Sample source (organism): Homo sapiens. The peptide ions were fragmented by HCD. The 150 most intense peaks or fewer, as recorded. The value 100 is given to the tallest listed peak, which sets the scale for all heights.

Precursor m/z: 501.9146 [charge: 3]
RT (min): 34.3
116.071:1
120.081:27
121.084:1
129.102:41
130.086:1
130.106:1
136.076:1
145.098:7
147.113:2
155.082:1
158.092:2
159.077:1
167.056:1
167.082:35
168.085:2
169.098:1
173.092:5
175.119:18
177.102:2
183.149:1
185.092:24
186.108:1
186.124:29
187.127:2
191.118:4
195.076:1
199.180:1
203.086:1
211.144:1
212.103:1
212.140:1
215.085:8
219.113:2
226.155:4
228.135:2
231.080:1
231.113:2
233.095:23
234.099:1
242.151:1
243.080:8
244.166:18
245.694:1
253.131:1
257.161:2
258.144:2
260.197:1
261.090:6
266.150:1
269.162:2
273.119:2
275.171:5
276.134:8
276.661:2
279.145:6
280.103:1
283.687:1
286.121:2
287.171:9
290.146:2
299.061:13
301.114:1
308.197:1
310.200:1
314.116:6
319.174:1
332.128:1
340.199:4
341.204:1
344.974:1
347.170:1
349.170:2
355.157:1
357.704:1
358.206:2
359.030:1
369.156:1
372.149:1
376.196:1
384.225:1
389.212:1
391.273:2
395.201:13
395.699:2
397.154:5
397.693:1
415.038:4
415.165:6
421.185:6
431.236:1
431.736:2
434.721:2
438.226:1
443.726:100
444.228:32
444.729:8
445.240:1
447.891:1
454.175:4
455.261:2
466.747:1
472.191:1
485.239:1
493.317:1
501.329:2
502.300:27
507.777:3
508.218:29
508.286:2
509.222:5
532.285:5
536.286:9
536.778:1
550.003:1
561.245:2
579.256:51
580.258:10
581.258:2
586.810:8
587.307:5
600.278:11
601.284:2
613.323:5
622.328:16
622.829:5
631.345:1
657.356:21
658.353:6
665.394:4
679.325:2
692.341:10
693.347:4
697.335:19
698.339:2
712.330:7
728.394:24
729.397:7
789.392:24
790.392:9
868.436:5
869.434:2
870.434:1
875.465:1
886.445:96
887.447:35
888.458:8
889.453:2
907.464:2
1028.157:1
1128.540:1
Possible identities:
#1 EMATGKPPLASMDR (confidence 99%)
Elemental formula: C62H106N18O21S2 | Calculated monoisotopic mass: 1502.7221 Da | Share of listed intensity explained: 64% | Neutral mass: 1502.722 Da | Residues whose order the peaks leave open: E1-M2
Peaks accounted for: 175.119 y1, 290.146 y2, 421.185 y3, 508.218 y4, 579.256 y5, 692.341 y6, 789.392 y7, 395.201 y7++, 886.445 y8, 443.726 y8++, 507.777 y9++, 536.286 y10++, 586.810 y11++, 622.328 y12++, 261.090 b2, 332.128 b3, 158.092 y1-NH3, 273.119 y2-NH3, 561.245 y5-H2O, 868.436 y8-H2O, 434.721 y8-H2O++, 613.323 y12-H2O++, 243.080 b2-H2O, 314.116 b3-H2O, 415.165 b4-H2O, 472.191 b5-H2O, 600.278 b6-H2O, 697.335 b7-H2O, 349.170 b7-H2O++, 397.693 b8-H2O++, 907.464 b9-H2O, 233.095 a2, 145.098 int AT-CO, 155.082 int AT-H2O, 159.077 int TG, 173.092 int AT, 183.149 int PL-CO, 186.124 int GK, 203.086 int MA, 211.144 int PL, 226.155 int KP, 269.162 int TGK-H2O, 287.171 int TGK, 308.197 int PPL, 358.206 int ATGK, 384.225 int TGKP, 187.127 int GK 13C, 234.099 a2 13C, 395.699 y7++ 13C, 444.228 y8++ 13C, 444.729 y8++ 13C2, 509.222 y4 13C, 580.258 y5 13C, 581.258 y5 13C2, 587.307 y11++ 13C, 601.284 b6-H2O 13C, 622.829 y12++ 13C, 693.347 y6 13C, 698.339 b7-H2O 13C, 790.392 y7 13C, 869.434 y8-H2O 13C, 870.434 y8-H2O 13C2, 887.447 y8 13C, 888.458 y8 13C2, 889.453 y8 13C3